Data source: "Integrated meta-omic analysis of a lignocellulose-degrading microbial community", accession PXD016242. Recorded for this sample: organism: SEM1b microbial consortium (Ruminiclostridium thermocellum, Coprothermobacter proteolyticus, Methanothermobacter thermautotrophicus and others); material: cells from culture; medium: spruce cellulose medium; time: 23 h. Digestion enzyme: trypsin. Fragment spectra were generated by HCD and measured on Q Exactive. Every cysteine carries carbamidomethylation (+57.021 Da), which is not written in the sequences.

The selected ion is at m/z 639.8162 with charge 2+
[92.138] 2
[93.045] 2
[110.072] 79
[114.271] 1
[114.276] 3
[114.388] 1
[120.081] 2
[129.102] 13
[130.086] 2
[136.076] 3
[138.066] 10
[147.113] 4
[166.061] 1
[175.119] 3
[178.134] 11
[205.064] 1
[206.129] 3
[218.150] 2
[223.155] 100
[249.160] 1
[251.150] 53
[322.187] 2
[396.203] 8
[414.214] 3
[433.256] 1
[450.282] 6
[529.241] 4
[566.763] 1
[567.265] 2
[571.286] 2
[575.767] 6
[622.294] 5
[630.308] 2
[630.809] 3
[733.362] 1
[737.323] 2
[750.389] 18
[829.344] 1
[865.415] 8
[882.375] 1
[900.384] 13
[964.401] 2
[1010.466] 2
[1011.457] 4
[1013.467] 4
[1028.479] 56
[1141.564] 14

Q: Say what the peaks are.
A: 147.113 is y1+, 450.282 is y3+, 750.389 is y6+, 865.415 is y7+, 1028.479 is y8+, 1141.564 is y9+, 571.286 is y9++, 251.150 is b2+, 414.214 is b3+, 529.241 is b4+, 829.344 is b7+, 566.763 is b9++, 129.102 is y1-H2O+, 130.086 is y1-NH3+, 433.256 is y3-NH3+, 733.362 is y6-NH3+, 1010.466 is y8-H2O+, 1011.457 is y8-NH3+, 396.203 is b3-H2O+, 223.155 is a2+, 630.809 is precursor-H2O++, 110.072 is imm. H, 120.081 is imm. F, 136.076 is imm. Y, 567.265 is b9++ isotope

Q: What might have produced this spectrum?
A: HIYN(+0.98)GNEFRK
Probability: 0.99